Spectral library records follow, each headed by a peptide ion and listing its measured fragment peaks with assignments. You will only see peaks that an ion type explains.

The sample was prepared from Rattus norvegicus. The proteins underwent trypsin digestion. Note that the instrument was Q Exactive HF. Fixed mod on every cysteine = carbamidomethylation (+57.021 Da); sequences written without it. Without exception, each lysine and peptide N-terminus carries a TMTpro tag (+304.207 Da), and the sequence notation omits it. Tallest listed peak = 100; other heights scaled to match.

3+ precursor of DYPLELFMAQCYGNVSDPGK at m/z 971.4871
120.081; 18 [imm. F]
136.076; 5 [imm. Y]
172.072; 2 [internal-GN]
200.103; 2 [internal-AQ]
251.121; 2 [internal-FM-CO]
271.140; 1 [internal-GNV]
279.116; 2 [internal-FM]
289.096; 2 [internal-QC]
296.106; 4 [internal-CY-CO]
305.214; 3 [intact tag]
324.101; 2 [internal-CY]
331.143; 2 [internal-MAQ]
335.135; 3 [internal-YGN]
340.187; 3 [internal-PLE]
360.134; 2 [internal-AQC]
381.123; 2 [internal-CYG]
420.241; 10 [b1]
434.204; 2 [internal-YGNV]
451.320; 9 [y1]
495.166; 3 [internal-CYGN]
508.341; 7 [y2]
555.310; 2 [a2]
583.305; 20 [b2]
587.383; 1 [y3-H2O]
605.394; 100 [y3]
680.357; 8 [b3]
720.422; 12 [y4]
765.447; 3 [a4]
793.442; 19 [b4]
807.453; 33 [y5]
894.491; 3 [a5]
906.522; 7 [y6]
922.484; 80 [b5]
1007.574; 3 [a6]
1017.558; 2 [b6-H2O]
1020.565; 3 [y7]
1035.568; 67 [b6]
1060.561; 2 [y8-NH3]
1077.587; 9 [y8]
1154.642; 4 [a7]
1164.626; 1 [b7-H2O]
1182.637; 44 [b7]
1240.650; 4 [y9]
1285.683; 2 [a8]
1313.678; 18 [b8]
1384.716; 12 [b9]
1400.681; 1 [y10]
1512.774; 4 [b10]
1672.804; 7 [b11]
2105.999; 2 [b15]
How sure: almost certain